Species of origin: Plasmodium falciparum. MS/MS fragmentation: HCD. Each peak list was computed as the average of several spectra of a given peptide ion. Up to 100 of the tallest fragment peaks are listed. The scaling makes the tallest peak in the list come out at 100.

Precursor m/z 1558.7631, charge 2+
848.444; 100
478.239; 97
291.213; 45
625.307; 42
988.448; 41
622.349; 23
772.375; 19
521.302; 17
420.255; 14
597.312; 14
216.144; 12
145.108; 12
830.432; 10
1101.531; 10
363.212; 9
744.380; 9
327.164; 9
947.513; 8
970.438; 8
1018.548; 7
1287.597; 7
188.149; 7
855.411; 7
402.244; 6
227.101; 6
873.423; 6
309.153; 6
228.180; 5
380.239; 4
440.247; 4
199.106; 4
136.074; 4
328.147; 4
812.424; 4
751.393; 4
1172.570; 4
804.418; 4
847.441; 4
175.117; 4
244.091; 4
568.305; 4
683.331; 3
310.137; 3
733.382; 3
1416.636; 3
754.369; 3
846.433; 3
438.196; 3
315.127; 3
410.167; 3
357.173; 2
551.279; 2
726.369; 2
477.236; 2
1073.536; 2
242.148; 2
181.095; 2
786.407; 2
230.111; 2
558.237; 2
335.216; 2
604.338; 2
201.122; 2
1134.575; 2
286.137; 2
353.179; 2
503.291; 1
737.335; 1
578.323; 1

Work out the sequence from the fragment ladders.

The precursor's neutral mass is 3115.512 Da, given m/z 1558.7631 and charge 2+.

y series, reading in from the C-terminus, initial value water plus a proton (19.018):
y1 291.213: +272.195 = K(+144.10)
y2 420.255: +129.042 = E
y3 521.302: +101.047 = T
y4 622.349: +101.047 = T
y5 751.393: +129.044 = E
y6 848.444: +97.051 = P
y7 947.513: +99.069 = V
y8 1018.548: +71.035 = A
From the last y ion to the whole peptide (MH+): 2097.97 = an unresolved gap

b series, N-terminal end first, starting from the mass of a proton (1.007):
b1 216.144: +215.137 = A with the terminal +144.10
b2 363.212: +147.068 = F
b3 478.239: +115.027 = D
b4 625.307: +147.068 = F
b5 772.375: +147.068 = F
b6 873.423: +101.048 = T
b7 988.448: +115.025 = D
b8 1101.531: +113.083 = L/I
b9 1172.570: +71.039 = A
b10 1287.597: +115.027 = D
b11 1416.636: +129.039 = E

Given the precursor mass, the b ion at 1416.636 and the y ion at 1018.548 break bonds that are 682.34 apart: an unresolved gap

The steps fix [iTRAQ4plex]-AFDFFTDLADE{682.34}AVPETTEK[iTRAQ4plex], where a mass stands for residues that they leave open. Mass does not tell L from I, so L stands for either.

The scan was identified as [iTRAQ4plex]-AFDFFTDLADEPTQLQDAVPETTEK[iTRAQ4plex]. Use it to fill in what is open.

Gap 682.34 -> PTQLQD (682.329)
Its calculated mass is 3115.512 Da, and the precursor gives 3115.512.

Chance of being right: 0.99
Matched peaks:
145.11: cleaved tag
181.10: int(PT-H2O)
188.15: a(1)
199.11: int(PT)
216.14: b(1)
227.10: int(EP)
230.11: int(TQ)
242.15: int(QL)
244.09: int(QD)
286.14: int(DAV)
291.21: y(1)
309.15: int(PTQ-H2O)
310.14: int(EPT-H2O)
315.13: int(QDA)
327.16: int(PTQ)
328.15: int(EPT)
335.22: a(2)
357.17: int(LQD)
363.21: b(2)
402.24: y(2)-H2O
410.17: int(FDF)
420.26: y(2)
440.25: int(PTQL)
477.24: int(FTDL)
478.24: b(3)
503.29: y(3)-H2O
521.30: y(3)
558.24: int(PETTE)
568.31: int(PTQLQ)
597.31: a(4)
604.34: y(4)-H2O
622.35: y(4)
625.31: b(4)
683.33: int(PTQLQD)
733.38: y(5)-H2O
744.38: a(5)
751.39: y(5)
754.37: b(5)-H2O
772.38: b(5)
830.43: y(6)-H2O
848.44: y(6)
855.41: b(6)-H2O
873.42: b(6)
947.51: y(7)
970.44: b(7)-H2O
988.45: b(7)
1018.55: y(8)
1073.54: a(8)
1101.53: b(8)
1172.57: b(9)
1287.60: b(10)
1416.64: b(11)